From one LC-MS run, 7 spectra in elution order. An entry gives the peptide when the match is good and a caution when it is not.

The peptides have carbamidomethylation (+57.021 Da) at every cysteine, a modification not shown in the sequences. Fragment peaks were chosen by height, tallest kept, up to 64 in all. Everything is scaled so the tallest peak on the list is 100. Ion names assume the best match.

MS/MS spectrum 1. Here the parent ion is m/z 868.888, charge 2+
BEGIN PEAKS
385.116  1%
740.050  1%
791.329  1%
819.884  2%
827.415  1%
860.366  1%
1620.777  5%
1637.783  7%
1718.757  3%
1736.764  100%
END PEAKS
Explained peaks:
* 827.415 = b8
* 819.884 = p-H3PO4^2+
* 860.366 = p-NH3^2+
* 1736.764 = p
Potential peptides:
- RVNNGNTAPEDSS(+79.97)PAK: low
- RVNNGNTAPEDS(+79.97)SPAK: very low
Positional isomers that this scan does not fully resolve.

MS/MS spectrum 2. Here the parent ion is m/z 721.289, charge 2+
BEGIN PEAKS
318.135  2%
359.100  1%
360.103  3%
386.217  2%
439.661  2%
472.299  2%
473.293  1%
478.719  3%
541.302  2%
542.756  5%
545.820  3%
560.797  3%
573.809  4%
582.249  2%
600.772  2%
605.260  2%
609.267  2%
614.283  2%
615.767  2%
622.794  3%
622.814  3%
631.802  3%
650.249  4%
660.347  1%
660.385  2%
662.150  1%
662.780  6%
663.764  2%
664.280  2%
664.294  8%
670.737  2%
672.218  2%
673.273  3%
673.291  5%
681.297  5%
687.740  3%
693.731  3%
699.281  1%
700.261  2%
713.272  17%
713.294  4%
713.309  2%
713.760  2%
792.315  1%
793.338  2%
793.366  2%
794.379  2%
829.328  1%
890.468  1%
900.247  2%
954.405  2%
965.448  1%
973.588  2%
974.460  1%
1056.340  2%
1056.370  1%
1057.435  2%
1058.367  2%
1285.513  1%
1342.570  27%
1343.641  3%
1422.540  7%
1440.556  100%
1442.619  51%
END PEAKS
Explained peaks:
* 386.217 = y3
* 542.756 = y8^2+
* 900.247 = b6
* 1056.370 = b7
Potential peptides:
- Y(+79.97)NPY(+79.97)TTRPNR: moderate
- Y(+79.97)NPYTT(+79.97)RPNR: very low
- Y(+79.97)NPYT(+79.97)TRPNR: very low
Positional isomers that this scan does not fully resolve.

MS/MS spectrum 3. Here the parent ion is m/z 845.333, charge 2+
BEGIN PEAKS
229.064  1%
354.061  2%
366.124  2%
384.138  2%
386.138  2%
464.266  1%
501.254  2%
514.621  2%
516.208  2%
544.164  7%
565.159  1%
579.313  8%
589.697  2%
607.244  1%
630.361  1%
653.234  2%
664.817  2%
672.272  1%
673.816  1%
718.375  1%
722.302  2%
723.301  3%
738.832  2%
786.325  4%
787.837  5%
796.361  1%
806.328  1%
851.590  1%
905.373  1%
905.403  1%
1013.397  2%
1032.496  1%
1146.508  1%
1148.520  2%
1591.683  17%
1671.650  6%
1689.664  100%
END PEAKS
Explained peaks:
* 579.313 = y5
* 1146.508 = y10
* 722.302 = y12^2+
* 384.138 = b3
* 544.164 = b4
* 738.832 = y13-H3PO4^2+
* 229.064 = b2-H2O
* 366.124 = b3-H2O
* 723.301 = b13-H3PO4^2+
* 1689.664 = p
Potential peptides:
- DMHCLEASS(+79.97)PTFSK: moderate
- DMHCLEAS(+79.97)SPTFSK: very low
Positional isomers that this scan does not fully resolve.

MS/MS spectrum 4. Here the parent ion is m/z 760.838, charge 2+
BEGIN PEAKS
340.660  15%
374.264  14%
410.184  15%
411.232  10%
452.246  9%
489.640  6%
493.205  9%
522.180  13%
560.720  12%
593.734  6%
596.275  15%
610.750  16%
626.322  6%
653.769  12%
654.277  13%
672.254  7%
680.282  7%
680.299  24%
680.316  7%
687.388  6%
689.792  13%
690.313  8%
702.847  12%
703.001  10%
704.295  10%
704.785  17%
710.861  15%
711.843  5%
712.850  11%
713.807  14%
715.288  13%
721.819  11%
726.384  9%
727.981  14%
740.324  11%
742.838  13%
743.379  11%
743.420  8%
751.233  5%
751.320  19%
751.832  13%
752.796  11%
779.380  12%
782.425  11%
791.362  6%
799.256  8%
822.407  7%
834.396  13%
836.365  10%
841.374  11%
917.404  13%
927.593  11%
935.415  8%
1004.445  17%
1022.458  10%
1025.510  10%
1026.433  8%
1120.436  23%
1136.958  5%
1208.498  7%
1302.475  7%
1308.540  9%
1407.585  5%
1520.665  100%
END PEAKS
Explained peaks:
* 680.299 = y5
* 1120.436 = y9
* 560.720 = y9^2+
* 653.769 = y11^2+
* 1407.585 = y12
* 704.295 = y12^2+
* 841.374 = b8
* 1022.458 = y9-H3PO4
* 711.843 = p-H3PO4^2+
* 751.832 = p-H2O^2+
* 1520.665 = p
* 654.277 = y11^2+ iso1
Potential peptides:
- LTSVSS(+79.97)SVDFDQR: low
- LTSVSSS(+79.97)VDFDQR: very low
- LTSVS(+79.97)SSVDFDQR: very low
Positional isomers that this scan does not fully resolve.

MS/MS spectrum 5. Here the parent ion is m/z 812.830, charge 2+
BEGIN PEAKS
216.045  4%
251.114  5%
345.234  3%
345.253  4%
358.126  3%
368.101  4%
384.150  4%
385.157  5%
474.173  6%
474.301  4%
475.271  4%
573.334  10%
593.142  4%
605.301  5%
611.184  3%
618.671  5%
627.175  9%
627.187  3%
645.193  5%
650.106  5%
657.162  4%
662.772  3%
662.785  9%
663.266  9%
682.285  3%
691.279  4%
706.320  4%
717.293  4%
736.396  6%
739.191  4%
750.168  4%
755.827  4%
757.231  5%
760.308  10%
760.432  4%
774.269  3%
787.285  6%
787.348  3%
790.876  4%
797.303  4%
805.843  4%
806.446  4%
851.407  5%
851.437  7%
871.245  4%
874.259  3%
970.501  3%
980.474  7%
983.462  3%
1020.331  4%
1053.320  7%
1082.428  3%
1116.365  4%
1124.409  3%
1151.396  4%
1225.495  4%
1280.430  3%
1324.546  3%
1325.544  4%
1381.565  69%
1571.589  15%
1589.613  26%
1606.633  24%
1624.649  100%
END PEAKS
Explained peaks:
* 573.334 = y5
* 736.396 = y6
* 851.437 = y7
* 980.474 = y8
* 1324.546 = y10
* 662.772 = y10^2+
* 1381.565 = y11
* 691.279 = y11^2+
* 645.193 = b5
* 1151.396 = b9
* 1280.430 = b10
* 682.285 = y11-H2O^2+
* 384.150 = b4-H2O
* 627.175 = b5-H2O
* 871.245 = b7-H2O
* 1624.649 = p
* 1325.544 = y10 iso1
Potential peptides:
- DQGTY(+79.97)EDYVEGLR: very high

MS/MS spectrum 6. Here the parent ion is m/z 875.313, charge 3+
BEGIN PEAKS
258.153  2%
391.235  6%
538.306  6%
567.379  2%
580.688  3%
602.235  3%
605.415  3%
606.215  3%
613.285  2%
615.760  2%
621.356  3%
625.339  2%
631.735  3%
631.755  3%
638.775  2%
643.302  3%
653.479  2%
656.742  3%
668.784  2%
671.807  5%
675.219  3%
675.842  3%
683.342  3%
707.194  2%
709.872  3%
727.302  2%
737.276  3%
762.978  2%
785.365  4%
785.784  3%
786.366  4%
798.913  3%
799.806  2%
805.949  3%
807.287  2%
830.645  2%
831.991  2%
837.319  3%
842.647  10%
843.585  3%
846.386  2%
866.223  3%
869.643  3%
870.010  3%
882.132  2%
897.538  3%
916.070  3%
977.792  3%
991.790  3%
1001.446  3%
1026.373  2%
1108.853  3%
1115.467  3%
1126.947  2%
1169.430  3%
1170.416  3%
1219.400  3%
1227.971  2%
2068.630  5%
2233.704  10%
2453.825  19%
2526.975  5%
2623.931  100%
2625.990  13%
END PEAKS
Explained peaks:
* 391.235 = y3
* 538.306 = y4
* 625.339 = y5
* 785.365 = y6
* 1001.446 = y8
* 1115.467 = y9
* 615.760 = y10^2+
* 2453.825 = y20
* 2233.704 = b19
* 1227.971 = y21-H3PO4^2+
* 991.790 = b17-NH3^2+
* 2068.630 = b18-H2O
* 1108.853 = b19-NH3^2+
* 842.647 = p-H3PO4^3+
* 869.643 = p-NH3^3+
* 2623.931 = p
Potential peptides:
- AVSGY(+79.97)QSHDDS(+79.97)SDNSECSFPFK: very low
- AVSGY(+79.97)QS(+79.97)HDDSSDNSECSFPFK: very low
- AVSGY(+79.97)QSHDDSS(+79.97)DNSECSFPFK: very low
- AVS(+79.97)GYQSHDDS(+79.97)SDNSECSFPFK: very low
Positional isomers that this scan does not fully resolve.

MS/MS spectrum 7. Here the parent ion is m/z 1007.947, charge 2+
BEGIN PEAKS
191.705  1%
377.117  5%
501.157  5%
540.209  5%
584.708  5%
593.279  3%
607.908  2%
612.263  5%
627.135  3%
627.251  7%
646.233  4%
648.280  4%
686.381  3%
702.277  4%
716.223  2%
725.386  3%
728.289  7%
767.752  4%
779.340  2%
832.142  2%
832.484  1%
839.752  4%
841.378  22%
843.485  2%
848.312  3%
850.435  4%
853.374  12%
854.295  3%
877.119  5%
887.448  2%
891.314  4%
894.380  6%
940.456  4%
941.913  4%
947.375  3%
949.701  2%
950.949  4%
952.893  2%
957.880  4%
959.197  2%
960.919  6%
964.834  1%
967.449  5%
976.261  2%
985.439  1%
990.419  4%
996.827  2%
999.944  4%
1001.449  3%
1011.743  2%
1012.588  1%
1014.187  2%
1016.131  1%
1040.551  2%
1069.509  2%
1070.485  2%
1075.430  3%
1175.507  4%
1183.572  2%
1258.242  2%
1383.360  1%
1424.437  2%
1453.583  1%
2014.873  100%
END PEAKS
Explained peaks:
* 540.209 = y4
* 627.251 = y5
* 728.289 = y6
* 841.378 = y7
* 940.456 = y8
* 1069.509 = y9
* 894.380 = y15^2+
* 1075.430 = b9
* 941.913 = y16-H2O^2+
* 2014.873 = p
Potential peptides:
- NINM(+15.99)DNDLEVLTSS(+79.97)PTR: low
- NINM(+15.99)DNDLEVLTSSPT(+79.97)R: very low
Positional isomers that this scan does not fully resolve.

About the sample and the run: Origin (species): Homo sapiens. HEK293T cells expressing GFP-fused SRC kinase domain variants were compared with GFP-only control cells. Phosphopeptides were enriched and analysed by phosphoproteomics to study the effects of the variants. Conditions of this sample: strain: HEK293T; material: cell lysate; extract: TiO2 phosphopeptide enrichment. Peptides were generated by digestion with trypsin.